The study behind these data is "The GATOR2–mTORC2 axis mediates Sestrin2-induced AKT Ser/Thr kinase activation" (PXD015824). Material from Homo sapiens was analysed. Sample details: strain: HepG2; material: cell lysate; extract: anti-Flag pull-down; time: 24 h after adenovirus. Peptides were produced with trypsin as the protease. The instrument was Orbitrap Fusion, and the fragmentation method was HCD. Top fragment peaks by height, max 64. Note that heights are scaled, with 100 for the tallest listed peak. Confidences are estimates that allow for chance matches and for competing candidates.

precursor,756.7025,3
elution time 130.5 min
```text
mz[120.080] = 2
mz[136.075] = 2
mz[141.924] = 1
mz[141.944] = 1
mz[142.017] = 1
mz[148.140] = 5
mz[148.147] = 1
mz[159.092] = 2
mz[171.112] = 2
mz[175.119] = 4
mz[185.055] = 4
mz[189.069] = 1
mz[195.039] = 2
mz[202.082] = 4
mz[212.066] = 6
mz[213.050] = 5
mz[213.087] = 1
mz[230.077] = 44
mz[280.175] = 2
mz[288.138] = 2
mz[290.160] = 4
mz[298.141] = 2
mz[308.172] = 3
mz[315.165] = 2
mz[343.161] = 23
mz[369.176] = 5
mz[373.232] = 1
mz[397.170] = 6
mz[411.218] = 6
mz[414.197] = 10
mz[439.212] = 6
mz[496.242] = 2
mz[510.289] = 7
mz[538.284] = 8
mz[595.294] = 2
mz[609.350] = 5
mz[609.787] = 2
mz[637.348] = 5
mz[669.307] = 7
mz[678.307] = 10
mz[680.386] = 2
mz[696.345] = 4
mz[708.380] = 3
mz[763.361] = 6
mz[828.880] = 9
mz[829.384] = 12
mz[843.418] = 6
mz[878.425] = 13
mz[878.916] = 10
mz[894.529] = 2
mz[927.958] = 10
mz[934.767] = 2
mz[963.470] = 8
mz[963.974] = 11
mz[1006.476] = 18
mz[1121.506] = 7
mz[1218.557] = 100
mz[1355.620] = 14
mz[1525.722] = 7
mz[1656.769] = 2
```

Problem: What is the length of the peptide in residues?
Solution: Number of residues: 19.

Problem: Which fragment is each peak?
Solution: 120.080: imm(F); 136.075: imm(Y); 159.092: imm(W); 171.112: internal AV; 175.119: y1; 189.069: internal MG; 202.082: a2; 212.066: b2-H2O; 213.050: b2-NH3; 213.087: internal PD; 230.077: b2; 288.138: internal VMG; 308.172: internal GLH; 315.165: a3; 343.161: b3; 397.170: b4-NH3; 414.197: b4; 439.212: internal MGLH; 496.242: b5-NH3; 595.294: y4; 609.787: y9(2+); 669.307: y10-H2O(2+); 678.307: y10(2+); 696.345: y5; 763.361: y12(2+); 828.880: y13(2+); 829.384: y13(2+) 13C; 843.418: y6; 878.425: y14(2+); 927.958: y15(2+); 963.470: y16(2+); 963.974: y16(2+) 13C; 1006.476: y7; 1121.506: y8; 1218.557: y9; 1355.620: y10; 1525.722: y12; 1656.769: y13

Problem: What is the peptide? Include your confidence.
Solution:
1. DNLAVVMGLHPDYFTSFWR: 99%

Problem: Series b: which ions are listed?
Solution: b2, b3 and b4.